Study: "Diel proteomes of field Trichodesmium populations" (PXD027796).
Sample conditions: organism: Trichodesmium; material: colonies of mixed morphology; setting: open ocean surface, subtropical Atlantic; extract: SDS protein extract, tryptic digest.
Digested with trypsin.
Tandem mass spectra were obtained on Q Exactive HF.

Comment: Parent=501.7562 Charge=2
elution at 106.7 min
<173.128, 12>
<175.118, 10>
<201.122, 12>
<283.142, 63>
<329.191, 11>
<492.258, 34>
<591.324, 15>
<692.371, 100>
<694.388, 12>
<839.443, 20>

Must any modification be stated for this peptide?
No, there is none to report.

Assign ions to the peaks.
175.118 y1 +R, 329.191 y3 +GP, 492.258 y4 +Y, 591.324 y5 +V, 692.371 y6 +T, 839.443 y7 +F, 283.142 a2, 173.128 int(TV-CO), 201.122 int(TV)

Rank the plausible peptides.
YFTVYGPR 99%